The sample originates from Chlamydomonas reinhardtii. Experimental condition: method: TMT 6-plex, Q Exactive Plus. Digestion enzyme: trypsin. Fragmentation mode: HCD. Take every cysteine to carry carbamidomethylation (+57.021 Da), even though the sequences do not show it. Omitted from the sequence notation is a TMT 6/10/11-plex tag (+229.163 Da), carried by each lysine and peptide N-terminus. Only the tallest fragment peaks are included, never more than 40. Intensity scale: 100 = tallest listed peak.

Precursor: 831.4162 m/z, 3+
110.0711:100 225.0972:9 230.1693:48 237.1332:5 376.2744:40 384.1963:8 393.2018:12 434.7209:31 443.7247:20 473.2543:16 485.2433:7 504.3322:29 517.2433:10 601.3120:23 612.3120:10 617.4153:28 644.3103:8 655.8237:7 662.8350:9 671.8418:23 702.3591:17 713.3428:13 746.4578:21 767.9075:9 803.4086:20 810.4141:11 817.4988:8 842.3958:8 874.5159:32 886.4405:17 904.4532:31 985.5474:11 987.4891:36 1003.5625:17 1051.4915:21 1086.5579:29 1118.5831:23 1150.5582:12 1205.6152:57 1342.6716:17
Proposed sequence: GGEQTTTM(+15.99)VHSDEGAELQK - 99%
Modifications: oxidation on M8 | Molecular formula: C97[13C]8H172N26[15N]2O39S | Monoisotopic mass: 2491.2266 Da | Mass error: +0.1 ppm | Matched intensity: 83% | Bonds covered: 16 of 18 | Protein match: Uncharacterized protein (CHLRE_03g180151v5, A8IDF2) | Protein's organism: Chlamydomonas reinhardtii | Precursor neutral mass: 2491.227 Da | Residues whose order the peaks leave open: G1-E3
Fragment ions: 110.0711 [Imm-H] | 225.0972 [HS internal] | 230.1693 [whole tag] | 237.1332 [VH internal] | 376.2744 [y1+] | 473.2543 [b3+] | 504.3322 [y2+] | 601.3120 [b4+] | 617.4153 [y3+] | 644.3103 [b10++] | 662.8350 [y10-H2O++] | 671.8418 [y10++] | 702.3591 [b5+] | 746.4578 [y4+] | 803.4086 [b6+] | 817.4988 [y5+] | 874.5159 [y6+] | 886.4405 [b7-H2O+] | 904.4532 [b7+] | 985.5474 [y7-H2O+] | 987.4891 [b8-CH4SO+] | 1003.5625 [y7+] | 1051.4915 [b8+] | 1086.5579 [b9-CH4SO+] | 1118.5831 [y8+] | 1150.5582 [b9+] | 1205.6152 [y9+] | 1342.6716 [y10+]